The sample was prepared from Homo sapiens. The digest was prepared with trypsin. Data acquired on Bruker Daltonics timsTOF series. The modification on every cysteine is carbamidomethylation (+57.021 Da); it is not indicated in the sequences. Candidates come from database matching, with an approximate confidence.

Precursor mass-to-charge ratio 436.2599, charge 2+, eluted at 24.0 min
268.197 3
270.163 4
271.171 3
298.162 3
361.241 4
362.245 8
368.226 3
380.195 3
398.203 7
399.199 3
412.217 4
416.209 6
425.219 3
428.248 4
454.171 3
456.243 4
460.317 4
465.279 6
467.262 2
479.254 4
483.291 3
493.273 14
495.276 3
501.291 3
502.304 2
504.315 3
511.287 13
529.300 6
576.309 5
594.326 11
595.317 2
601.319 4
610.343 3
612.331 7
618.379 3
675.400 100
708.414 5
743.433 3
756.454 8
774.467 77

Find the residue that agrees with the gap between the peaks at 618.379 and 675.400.
Here the gap is 57.021, a match for glycine (G) with its residue mass of 57.021.

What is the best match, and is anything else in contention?
PVGGTVTIK, probable, 90%

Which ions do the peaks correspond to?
{"y3": 361.241, "b5": 412.217, "a6": 483.291, "b6-H2O": 493.273, "b6": 511.287, "b7-H2O": 594.326, "b7": 612.331, "y6": 618.379, "y7": 675.400, "y8-H2O": 756.454, "y8": 774.467}

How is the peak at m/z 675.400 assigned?
The peak at m/z 675.400 is the ion y7, which here means the last 7 residues (GGTVTIK), charge 1+.

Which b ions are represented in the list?
b5, b6 and b7.

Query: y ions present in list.
y3, y6, y7 and y8.

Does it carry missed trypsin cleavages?
No.